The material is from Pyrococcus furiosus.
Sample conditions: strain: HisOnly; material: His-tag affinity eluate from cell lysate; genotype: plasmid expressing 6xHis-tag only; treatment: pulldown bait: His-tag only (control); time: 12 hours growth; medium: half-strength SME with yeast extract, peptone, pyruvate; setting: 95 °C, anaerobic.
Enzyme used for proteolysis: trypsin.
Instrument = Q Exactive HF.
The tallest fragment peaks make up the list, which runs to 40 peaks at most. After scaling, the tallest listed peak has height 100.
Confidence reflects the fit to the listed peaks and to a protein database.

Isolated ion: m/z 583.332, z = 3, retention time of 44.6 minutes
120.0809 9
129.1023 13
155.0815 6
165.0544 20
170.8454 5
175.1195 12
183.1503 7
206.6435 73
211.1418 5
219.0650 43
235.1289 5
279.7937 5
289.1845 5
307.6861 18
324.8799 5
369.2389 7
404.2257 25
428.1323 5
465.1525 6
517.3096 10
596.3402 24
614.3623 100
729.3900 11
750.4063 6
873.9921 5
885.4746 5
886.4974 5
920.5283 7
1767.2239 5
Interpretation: APTLNVPGLGVDPLTQR (firm, 99%)
Monoisotopic mass: 1746.9628 Da; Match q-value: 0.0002; From protein: Iron-sulfur cluster carrier protein (PF1145, Q8U1R0); Neutral mass: 1746.974 Da; Order not fixed by the main ion series: A1-V6, P7-L9, T15-Q16
Peak identities:
175.1195 → y1 +R
404.2257 → y3 +TQ
517.3096 → y4 +L
614.3623 → y5 +P
307.6861 → y5 2+
729.3900 → y6 +D
885.4746 → y8 +GV
596.3402 → b6
920.5283 → b10
155.0815 → PG internal